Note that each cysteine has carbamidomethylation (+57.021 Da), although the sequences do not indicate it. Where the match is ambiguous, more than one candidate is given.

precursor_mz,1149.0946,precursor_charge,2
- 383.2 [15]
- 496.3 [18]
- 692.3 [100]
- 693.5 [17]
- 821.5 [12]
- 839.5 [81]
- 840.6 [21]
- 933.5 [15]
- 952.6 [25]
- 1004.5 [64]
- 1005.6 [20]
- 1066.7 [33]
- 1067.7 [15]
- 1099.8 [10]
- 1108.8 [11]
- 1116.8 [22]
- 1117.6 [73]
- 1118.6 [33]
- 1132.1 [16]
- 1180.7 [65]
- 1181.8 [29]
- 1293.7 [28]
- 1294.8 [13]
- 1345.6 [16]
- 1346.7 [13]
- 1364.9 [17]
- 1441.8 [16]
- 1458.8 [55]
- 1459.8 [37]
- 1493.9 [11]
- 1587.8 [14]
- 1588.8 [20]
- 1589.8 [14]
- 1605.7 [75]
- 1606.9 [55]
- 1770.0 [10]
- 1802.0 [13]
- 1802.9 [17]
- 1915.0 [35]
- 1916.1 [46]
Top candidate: DALEVFEEAINNIM[+15.9949]PVLEVK[+8.0142], probability 99%
Modifications: oxidation on M14 and a heavy SILAC label on K20
Share of listed intensity explained: 94%
Cleavages seen: 11 of 19
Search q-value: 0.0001
From protein: Small ribosomal subunit protein uS7 (rpsG, A6QEJ8)
Taxon: Staphylococcus aureus
Neutral mass: 2296.175 Da
Stretches of unproven order: D1-V5, F6-E7, P15-V16, E18-K20
What each peak is: 383.2 y(3), 496.3 y(4), 692.3 y(6), 693.5 y(6) 13C, 821.5 y(7)-H2O, 839.5 y(7), 840.6 y(7) 13C, 933.5 b(8), 952.6 y(8), 1004.5 b(9), 1005.6 b(9) 13C, 1066.7 y(9), 1067.7 y(9) 13C, 1117.6 b(10), 1118.6 b(10) 13C, 1180.7 y(10), 1181.8 y(10) 13C, 1293.7 y(11), 1294.8 y(11) 13C, 1345.6 b(12), 1364.9 y(12), 1441.8 b(13)-NH3, 1458.8 b(13), 1459.8 b(13) 13C, 1493.9 y(13), 1587.8 b(14)-H2O, 1588.8 b(14)-NH3, 1589.8 b(14)-NH3 13C, 1605.7 b(14), 1606.9 b(14) 13C, 1770.0 y(15), 1802.0 b(16), 1802.9 b(16) 13C, 1915.0 b(17), 1916.1 b(17) 13C

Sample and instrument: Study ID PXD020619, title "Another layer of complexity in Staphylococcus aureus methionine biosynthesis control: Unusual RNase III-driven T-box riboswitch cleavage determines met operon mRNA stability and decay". The specimen is from Staphylococcus aureus subsp. aureus str. Newman. Peptides were generated by digestion with trypsin. The fragment scans are low resolution (about ±0.5 m/z).